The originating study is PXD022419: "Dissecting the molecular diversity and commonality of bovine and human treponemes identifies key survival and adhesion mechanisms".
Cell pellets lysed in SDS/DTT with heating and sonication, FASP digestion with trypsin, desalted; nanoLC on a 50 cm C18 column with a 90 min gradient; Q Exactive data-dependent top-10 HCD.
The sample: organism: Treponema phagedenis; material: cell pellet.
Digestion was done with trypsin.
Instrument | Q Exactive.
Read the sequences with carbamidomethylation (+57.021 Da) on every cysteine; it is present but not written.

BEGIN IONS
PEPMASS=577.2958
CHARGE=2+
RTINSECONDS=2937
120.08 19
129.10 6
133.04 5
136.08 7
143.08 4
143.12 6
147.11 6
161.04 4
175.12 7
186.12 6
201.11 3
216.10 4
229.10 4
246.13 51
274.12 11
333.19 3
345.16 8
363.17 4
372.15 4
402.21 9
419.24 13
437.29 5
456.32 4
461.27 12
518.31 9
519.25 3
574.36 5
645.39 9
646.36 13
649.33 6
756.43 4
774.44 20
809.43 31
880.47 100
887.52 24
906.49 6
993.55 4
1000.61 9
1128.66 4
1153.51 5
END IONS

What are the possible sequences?
CIAYQVPFR, 0.99

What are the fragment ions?
* 120.08 = Imm-F
* 133.04 = a1
* 136.08 = Imm-Y
* 175.12 = y1
* 246.13 = a2
* 274.12 = b2
* 345.16 = b3
* 363.17 = AYQ internal
* 402.21 = y3-NH3
* 419.24 = y3
* 518.31 = y4
* 646.36 = y5
* 809.43 = y6
* 880.47 = y7
* 993.55 = y8

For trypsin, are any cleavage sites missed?
None were missed.